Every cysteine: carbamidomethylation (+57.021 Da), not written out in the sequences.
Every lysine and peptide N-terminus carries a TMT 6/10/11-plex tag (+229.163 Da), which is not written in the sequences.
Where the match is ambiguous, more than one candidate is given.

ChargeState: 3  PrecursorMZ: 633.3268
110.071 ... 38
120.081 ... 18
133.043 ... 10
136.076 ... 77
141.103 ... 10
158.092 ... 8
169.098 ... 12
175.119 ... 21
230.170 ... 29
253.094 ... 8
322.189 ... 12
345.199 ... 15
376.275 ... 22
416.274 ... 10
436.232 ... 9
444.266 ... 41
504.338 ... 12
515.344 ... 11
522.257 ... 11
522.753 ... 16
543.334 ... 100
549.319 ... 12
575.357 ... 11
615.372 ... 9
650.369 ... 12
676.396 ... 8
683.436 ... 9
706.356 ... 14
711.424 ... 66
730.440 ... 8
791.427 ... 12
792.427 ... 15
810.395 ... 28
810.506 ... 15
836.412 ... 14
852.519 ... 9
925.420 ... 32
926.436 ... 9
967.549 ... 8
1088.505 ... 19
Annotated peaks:
175.119 → y1 +R
322.189 → y2 +F
436.232 → y3 +N
549.319 → y4 +L
650.369 → y5 +T
810.395 → y6 +C
925.420 → y7 +D
1088.505 → y8 +Y
345.199 → b1 +D
444.266 → b2 +V
543.334 → b3 +V
711.424 → b5 +PA
810.506 → b6 +V
158.092 → y1-NH3
416.274 → a2
515.344 → a3
683.436 → a5
141.103 → PA-CO internal
169.098 → PA internal
120.081 → imm. F
133.043 → imm. C(cam)
136.076 → imm. Y
230.170 → tag ion
Ranking:
1. DVVPAVYDCTLNFR - 99%
PTMs: only the fixed ones
Backbone bonds with an ion: 12 of 13

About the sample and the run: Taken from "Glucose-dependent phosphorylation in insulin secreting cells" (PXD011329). The biological material was derived from Rattus norvegicus. The peptides result from digestion with trypsin. The measurements were made on LTQ Orbitrap Elite.